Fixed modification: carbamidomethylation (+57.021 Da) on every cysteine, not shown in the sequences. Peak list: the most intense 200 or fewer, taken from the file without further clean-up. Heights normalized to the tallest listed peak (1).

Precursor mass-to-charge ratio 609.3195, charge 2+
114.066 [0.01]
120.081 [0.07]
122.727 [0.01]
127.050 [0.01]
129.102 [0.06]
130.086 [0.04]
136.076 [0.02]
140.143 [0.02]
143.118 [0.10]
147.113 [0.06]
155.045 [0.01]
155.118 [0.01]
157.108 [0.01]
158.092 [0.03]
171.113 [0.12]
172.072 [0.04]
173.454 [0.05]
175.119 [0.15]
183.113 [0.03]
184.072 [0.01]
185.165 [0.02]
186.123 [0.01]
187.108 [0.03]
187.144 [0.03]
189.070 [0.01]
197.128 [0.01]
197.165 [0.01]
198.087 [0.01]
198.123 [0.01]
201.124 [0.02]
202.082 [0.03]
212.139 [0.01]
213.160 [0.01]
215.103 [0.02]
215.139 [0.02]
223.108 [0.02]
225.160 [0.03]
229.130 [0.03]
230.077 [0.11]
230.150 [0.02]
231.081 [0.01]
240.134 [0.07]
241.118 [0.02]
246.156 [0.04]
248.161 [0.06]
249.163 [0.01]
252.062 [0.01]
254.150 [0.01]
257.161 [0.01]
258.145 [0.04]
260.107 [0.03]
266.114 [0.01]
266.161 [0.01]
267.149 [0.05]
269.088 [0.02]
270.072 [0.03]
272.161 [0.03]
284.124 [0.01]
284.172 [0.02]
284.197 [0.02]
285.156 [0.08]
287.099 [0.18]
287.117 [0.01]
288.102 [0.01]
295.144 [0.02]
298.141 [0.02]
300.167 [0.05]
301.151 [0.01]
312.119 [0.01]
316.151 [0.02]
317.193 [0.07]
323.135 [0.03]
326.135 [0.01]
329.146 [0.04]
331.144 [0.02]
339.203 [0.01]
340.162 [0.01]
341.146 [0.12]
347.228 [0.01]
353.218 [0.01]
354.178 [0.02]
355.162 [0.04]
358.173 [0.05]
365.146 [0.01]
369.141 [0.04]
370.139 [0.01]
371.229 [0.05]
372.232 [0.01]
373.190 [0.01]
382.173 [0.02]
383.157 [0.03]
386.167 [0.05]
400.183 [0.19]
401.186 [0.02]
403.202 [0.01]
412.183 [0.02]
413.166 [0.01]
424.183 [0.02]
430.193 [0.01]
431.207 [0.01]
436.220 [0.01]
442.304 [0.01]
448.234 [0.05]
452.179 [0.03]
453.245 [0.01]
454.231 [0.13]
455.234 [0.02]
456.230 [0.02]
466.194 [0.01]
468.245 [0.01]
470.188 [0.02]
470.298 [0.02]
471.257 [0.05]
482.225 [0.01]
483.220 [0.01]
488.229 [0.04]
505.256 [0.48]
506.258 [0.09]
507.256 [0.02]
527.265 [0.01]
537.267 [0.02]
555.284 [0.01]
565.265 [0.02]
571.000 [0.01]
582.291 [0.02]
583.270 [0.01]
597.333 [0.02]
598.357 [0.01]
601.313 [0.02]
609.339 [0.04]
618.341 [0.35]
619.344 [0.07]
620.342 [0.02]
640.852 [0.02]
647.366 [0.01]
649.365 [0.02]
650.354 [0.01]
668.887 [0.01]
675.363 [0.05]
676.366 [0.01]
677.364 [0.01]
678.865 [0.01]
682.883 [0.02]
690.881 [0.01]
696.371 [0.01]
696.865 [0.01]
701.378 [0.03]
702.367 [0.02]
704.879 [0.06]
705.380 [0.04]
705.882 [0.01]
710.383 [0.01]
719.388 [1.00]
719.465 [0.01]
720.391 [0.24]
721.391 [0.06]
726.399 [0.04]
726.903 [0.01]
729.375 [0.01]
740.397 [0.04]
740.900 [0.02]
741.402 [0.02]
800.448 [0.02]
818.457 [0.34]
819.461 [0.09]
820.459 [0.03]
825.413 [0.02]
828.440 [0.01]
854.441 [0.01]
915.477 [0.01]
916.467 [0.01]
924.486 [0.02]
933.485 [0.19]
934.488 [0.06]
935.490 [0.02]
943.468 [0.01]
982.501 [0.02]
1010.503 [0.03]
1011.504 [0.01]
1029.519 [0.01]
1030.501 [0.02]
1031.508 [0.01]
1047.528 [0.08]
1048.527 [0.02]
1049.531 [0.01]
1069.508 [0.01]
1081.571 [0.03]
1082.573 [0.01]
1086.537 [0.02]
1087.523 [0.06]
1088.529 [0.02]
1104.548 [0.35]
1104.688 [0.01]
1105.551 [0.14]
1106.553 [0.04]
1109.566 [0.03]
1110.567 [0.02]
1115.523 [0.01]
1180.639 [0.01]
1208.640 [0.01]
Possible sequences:
- IGNDVTLGMAAR (confidence 99%)
Modified residues: none; Monoisotopic mass: 1216.6234 Da; Error: +0.9 ppm; Cleavages seen: 11 of 11; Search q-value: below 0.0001; Source protein: Putative UDP-3-O-[3-hydroxymyristoyl] glucosamine N-acyltransferase (lpxD2, D5RFG9); Location: 268-279
What each peak is: 175.119 y1 | 246.156 y2 | 317.193 y3 | 448.234 y4 | 505.256 y5 | 618.341 y6 | 719.388 y7 | 818.457 y8 | 933.485 y9 | 1047.528 y10 | 1104.548 y11 | 171.113 b2 | 285.156 b3 | 400.183 b4 | 157.108 y1-H2O | 158.092 y1-NH3 | 229.130 y2-NH3 | 300.167 y3-NH3 | 431.207 y4-NH3 | 488.229 y5-NH3 | 601.313 y6-NH3 | 701.378 y7-H2O | 702.367 y7-NH3 | 800.448 y8-H2O | 915.477 y9-H2O | 1029.519 y10-H2O | 1030.501 y10-NH3 | 1086.537 y11-H2O | 1087.523 y11-NH3 | 382.173 b4-H2O | 383.157 b4-NH3 | 482.225 b5-NH3 | 582.291 b6-H2O | 583.270 b6-NH3 | 143.118 a2 | 257.161 a3 | 172.072 internal GN | 183.113 internal VT-H2O | 187.108 internal DV-CO | 187.144 internal TL-CO | 189.070 internal GM | 197.128 internal TL-H2O | 201.124 internal VT | 202.082 internal ND-CO | 215.103 internal DV | 215.139 internal TL | 230.077 internal ND | 254.150 internal TLG-H2O | 260.107 internal GMA | 272.161 internal TLG | 287.099 internal GND | 298.141 internal DVT-H2O | 316.151 internal DVT | 329.146 internal NDV | 331.144 internal GMAA | 371.229 internal VTLG | 373.190 internal LGMA | 386.167 internal GNDV | 403.202 internal TLGM | 430.193 internal NDVT | 231.081 internal ND isotope | 288.102 internal GND isotope | 372.232 internal VTLG isotope | 401.186 b4 isotope | 506.258 y5 isotope | 619.344 y6 isotope | 620.342 y6 2nd isotope | 720.391 y7 isotope | 721.391 y7 2nd isotope | 819.461 y8 isotope | 820.459 y8 2nd isotope | 934.488 y9 isotope | 935.490 y9 2nd isotope | 1031.508 y10-NH3 isotope | 1048.527 y10 isotope | 1049.531 y10 2nd isotope | 1088.529 y11-NH3 isotope | 1105.551 y11 isotope | 1106.553 y11 2nd isotope

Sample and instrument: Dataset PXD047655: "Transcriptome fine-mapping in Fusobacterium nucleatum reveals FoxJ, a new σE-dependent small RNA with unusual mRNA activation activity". The biological material was derived from Fusobacterium nucleatum subsp. nucleatum ATCC 23726. Sample details: strain: ATCC 23726; material: cells; genome: NZ_CP028109.1. Peptides were generated by digestion with trypsin. Mass spectrometer Orbitrap Fusion, fragmentation HCD.